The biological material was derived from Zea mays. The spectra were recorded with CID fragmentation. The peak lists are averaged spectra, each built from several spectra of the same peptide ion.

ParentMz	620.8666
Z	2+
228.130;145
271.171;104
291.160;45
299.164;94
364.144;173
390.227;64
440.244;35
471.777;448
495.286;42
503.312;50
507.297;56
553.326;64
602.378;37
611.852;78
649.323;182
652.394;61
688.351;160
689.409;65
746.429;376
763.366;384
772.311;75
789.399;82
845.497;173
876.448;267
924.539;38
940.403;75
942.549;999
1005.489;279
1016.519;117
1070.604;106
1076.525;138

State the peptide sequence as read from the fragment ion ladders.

Precursor (2+) at m/z 620.8666: neutral mass 1239.719 Da.

Here is the y series, read from the C-terminus and starting from water plus a proton (19.018):
y ion 291.160: +272.142 = an open gap
y ion 390.227: +99.067 = V
y ion 503.312: +113.085 = L/I
y ion 602.378: +99.066 = V
y ion 689.409: +87.031 = S
y ion 746.429: +57.020 = G
y ion 845.497: +99.068 = V
y ion 942.549: +97.052 = P
y ion 1070.604: +128.055 = a gap that fits Q, or A + G (order open)
Taking the last y ion from MH+ leaves 170.12 = a gap that fits A + V, or G + L/I (order open)

Series: b; read from: N-terminus; start: a proton (1.007):
b ion 228.130: +227.123 = a gap that fits A + R, or L/I + N, or Q + V (order open)
b ion 299.164: +71.034 = A
b ion 495.286: +196.122 = a gap that fits P + V (order open)

The complement of y 1070.604 lies 57.00 from b 228.130: G

Combined: [170.12]GAPVGSVLV[272.142]. These steps give only the mass of each gap. Read L as L or I.

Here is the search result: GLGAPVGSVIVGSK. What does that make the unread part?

The gap of 170.12 is GL, calculated 170.106.
The gap of 272.142 is GSK, calculated 272.148.
Calculated mass 1239.719 Da; observed 1239.719 Da.

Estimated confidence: almost certain, 99%
Fragment annotation:
mz,ion
942.549,y10
471.777,y10²⁺
746.429,y8
845.497,y9
228.130,b3
1070.604,y12
271.171,a4
299.164,b4
611.852,p-H2O²⁺
689.409,y7
553.326,PVGSVI internal
390.227,y4
507.297,y11²⁺
503.312,y5
291.160,y3
495.286,b6
924.539,y10-H2O
602.378,y6
440.244,PVGSV internal